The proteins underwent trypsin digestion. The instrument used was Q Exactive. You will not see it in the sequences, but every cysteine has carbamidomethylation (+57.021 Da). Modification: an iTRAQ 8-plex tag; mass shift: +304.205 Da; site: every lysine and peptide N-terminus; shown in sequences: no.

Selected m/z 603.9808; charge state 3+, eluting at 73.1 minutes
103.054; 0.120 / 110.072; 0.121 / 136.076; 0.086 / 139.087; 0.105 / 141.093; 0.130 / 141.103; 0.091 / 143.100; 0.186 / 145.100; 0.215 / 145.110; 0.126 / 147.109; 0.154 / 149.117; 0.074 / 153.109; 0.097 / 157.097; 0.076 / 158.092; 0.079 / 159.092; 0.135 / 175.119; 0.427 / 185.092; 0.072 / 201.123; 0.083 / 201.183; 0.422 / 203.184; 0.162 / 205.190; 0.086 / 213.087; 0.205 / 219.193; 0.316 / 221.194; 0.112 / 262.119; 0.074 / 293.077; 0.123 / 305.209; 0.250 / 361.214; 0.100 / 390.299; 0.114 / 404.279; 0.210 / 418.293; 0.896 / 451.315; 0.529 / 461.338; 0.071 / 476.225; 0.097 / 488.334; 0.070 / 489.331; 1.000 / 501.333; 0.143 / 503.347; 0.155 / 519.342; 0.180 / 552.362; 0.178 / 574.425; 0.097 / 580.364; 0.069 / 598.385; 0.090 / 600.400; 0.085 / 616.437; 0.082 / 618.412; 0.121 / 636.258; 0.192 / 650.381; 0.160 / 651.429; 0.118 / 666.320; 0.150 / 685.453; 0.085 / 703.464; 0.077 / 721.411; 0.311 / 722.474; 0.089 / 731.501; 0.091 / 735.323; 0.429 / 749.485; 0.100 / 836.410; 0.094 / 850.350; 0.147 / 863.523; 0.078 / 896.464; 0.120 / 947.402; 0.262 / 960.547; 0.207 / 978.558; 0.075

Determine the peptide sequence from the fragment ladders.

For precursor m/z 603.9808 and charge 3+: neutral mass 1808.921 Da.

y-ion ladder, read starting at the C-terminus, from H2O plus a proton (19.018):
y1 175.119: +156.101 = R
y3 476.225: +301.106 = a mass that would fit D + W
y4 636.258: +160.033 = C(+57.02)
y5 735.323: +99.065 = V
y6 850.350: +115.027 = D
y7 947.402: +97.052 = P
Taking the last y ion from MH+ leaves 862.53 = residues not identified by this step

b series (read from the N-terminus; start 1.007, a proton):
b1 418.293: +417.286 = L/I with the terminal +304.21
b2 489.331: +71.038 = A
b4 749.485: +260.154 = a mass that would fit F + L/I
b5 863.523: +114.038 = N

That gives LA[260.154]NPDVC[301.106]R; these steps do not settle the rest. Any L could be I.

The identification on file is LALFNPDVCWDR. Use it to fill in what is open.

LF accounts for the 260.154 gap (calc. 260.152).
WD accounts for the 301.106 gap (calc. 301.106).
The whole peptide comes to 1808.919 Da, against 1808.921 measured.

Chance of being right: 99%
Identified fragments:
b2: 489.331
b1: 418.293
y5: 735.323
y1: 175.119
y7: 947.402
y4: 636.258
y6: 850.350
Imm-W: 159.092
a1: 390.299
b4: 749.485
a3: 574.425
y3: 476.225
y1-NH3: 158.092
b5: 863.523
a2: 461.338